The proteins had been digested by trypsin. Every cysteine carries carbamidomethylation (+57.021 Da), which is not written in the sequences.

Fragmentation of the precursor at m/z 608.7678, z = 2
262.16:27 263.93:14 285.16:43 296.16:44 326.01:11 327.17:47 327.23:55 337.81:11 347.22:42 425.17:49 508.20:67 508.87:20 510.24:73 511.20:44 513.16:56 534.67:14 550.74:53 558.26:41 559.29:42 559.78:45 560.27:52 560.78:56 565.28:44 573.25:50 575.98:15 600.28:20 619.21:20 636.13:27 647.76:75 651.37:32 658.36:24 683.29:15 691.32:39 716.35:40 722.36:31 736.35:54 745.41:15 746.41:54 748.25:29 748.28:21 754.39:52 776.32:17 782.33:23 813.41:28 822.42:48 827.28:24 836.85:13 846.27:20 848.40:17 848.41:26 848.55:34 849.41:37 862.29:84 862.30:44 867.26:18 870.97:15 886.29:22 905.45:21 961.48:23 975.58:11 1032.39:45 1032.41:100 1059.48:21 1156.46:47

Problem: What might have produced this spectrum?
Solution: ALGLNENDY[Phospho]K, near certain, 99%

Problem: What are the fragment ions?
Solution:
508.20,y8-NH3 2+
559.78,precursor-H3PO4 2+
560.27,precursor-H3PO4 2+ M+1
560.78,precursor-H3PO4 2+ M+2
573.25,y9 2+
619.21,y4
748.25,y5
862.30,y6
1032.41,y8

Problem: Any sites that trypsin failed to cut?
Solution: None were missed.

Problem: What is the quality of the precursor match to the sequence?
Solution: The m/z calculates to 608.7659, so the error is +3.1 ppm.